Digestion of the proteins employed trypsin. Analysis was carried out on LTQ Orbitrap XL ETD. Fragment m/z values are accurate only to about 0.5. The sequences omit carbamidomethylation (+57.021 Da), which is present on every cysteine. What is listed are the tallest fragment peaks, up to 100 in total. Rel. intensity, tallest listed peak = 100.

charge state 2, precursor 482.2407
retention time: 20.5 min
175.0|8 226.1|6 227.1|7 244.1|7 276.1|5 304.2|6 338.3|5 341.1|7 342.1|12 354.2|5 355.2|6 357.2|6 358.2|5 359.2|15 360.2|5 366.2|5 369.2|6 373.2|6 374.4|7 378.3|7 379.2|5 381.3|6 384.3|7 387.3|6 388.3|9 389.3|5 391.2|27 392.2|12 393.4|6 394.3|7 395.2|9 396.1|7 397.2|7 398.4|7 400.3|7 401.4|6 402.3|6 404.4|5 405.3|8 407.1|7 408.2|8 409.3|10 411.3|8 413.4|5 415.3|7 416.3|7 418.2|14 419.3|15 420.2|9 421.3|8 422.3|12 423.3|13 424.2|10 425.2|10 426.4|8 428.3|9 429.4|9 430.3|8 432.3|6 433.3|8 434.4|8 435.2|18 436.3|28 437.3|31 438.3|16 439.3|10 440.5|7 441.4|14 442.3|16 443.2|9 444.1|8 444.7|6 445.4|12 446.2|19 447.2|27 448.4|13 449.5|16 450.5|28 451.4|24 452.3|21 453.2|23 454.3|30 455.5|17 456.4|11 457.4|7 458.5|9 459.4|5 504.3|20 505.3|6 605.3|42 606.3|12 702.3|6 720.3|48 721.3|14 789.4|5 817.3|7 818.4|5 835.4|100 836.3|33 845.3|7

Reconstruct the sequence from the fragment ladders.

A precursor at m/z 482.2407 with charge 2+ means a neutral mass of 962.467 Da.

y ions read from the C-terminal end; the starting point is water plus a proton (19.018):
y1 175.0: +156.0 = R
y2 304.2: +129.2 = E
y3 391.2: +87.0 = S
y4 504.3: +113.1 = L/I
y5 605.3: +101.0 = T
y6 720.3: +115.0 = D
y7 835.4: +115.1 = D
From the final y ion to the full peptide (MH+): 128.1 = K/Q

Starting from a proton (1.007), the b series reads from the N-terminus:
b2 244.1: +243.1 = perhaps D + K/Q, or E + N, or G + W, or R + S (order unknown)
b3 359.2: +115.1 = D
b ion 789.4: +430.2 = an open gap
Delta (MH+ - H2O - last b): 156.1 = R

Calculated mass 962.467 Da; matched peptide KDDTLSER. The ladders do not distinguish L from I or K from Q.

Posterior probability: 99%
Labelled peaks: y1 175.0, b2-H2O 226.1, b2-NH3 227.1, b2 244.1, y2 304.2, b3-H2O 341.1, b3-NH3 342.1, b3 359.2, b3 iso1 360.2, y3-H2O 373.2, y3 391.2, y7^2 418.2, b4-H2O 442.3, y4 504.3, y4 iso1 505.3, y5 605.3, y5 iso1 606.3, y6-H2O 702.3, y6 720.3, y6 iso1 721.3, b7 789.4, y7-H2O 817.3, y7 835.4, y7 iso1 836.3